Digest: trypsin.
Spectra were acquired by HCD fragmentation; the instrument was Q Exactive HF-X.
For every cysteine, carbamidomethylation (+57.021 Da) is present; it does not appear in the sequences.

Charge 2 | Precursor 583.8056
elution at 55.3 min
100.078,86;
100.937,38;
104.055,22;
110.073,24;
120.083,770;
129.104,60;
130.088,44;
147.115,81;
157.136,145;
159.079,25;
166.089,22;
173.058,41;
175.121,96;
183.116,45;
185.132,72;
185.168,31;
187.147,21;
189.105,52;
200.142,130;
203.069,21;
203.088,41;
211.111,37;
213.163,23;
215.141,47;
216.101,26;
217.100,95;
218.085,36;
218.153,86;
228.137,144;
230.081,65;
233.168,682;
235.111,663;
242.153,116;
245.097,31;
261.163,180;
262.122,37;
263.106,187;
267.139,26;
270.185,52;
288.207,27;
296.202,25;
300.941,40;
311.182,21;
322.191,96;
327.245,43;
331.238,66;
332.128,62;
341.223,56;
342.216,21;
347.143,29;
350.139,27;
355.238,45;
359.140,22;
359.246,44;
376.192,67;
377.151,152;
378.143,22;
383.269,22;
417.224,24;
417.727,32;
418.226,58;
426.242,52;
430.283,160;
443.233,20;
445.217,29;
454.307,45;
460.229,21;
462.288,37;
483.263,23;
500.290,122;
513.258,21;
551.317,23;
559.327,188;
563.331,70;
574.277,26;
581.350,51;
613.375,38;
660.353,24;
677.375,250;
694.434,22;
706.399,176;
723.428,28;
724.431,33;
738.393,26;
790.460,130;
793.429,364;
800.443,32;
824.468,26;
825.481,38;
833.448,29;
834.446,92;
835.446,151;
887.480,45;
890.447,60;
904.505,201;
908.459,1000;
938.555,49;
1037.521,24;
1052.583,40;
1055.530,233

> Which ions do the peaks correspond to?
y1 (147.115); y2 (218.153); y3 (331.238); y5 (563.331); y6 (677.375); y7 (790.460); y8 (904.505); b2 (263.106); b3 (377.151); y1-H2O (129.104); y1-NH3 (130.088); y2-H2O (200.142); y6-NH3 (660.353); y8-NH3 (887.480); b2-H2O (245.097); b3-H2O (359.140); a2 (235.111); internal NTM (347.143); internal TMLA (417.224); internal NINT (443.233); internal INTM (460.229); immonium M (104.055); immonium F (120.083)

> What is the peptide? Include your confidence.
N[Deamidated]FNINTMLAK, very strong

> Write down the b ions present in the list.
b2 and b3.

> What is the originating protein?
Tyrosine--tRNA ligase (tyrS, A0A2R8A3N8, Carnobacterium divergens), residues 141 to 150; it is shared, with other genes numbering 1.

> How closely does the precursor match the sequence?
Calc. m/z 583.7973, error +14.1 ppm.